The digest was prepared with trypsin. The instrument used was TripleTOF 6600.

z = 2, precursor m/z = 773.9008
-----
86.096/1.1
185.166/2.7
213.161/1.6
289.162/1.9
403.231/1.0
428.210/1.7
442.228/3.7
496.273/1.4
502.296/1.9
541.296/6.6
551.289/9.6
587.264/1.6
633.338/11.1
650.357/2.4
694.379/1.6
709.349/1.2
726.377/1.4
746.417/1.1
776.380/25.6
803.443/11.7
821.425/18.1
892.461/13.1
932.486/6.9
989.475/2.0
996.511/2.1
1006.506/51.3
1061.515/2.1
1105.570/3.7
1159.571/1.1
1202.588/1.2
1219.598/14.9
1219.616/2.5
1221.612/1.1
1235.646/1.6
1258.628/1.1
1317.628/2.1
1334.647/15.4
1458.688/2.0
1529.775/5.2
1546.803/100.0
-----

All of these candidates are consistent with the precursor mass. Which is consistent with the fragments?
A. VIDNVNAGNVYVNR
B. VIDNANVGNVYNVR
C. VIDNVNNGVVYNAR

A (VIDNVNAGNVYVNR).

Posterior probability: 0.99
Peaks accounted for: 86.10 = imm(L/I), 185.17 = a2, 213.16 = b2, 289.16 = y2, 442.23 = b4, 541.30 = b5, 551.29 = y4, 633.34 = y5-NH3, 650.36 = y5, 709.35 = b7-NH3, 726.38 = b7, 821.43 = y7, 892.46 = y8, 989.48 = y9-NH3, 996.51 = b10, 1006.51 = y9, 1105.57 = y10, 1159.57 = b11, 1202.59 = y11-NH3, 1219.62 = y11, 1258.63 = b12, 1317.63 = y12-NH3, 1334.65 = y12, 1546.80 = parent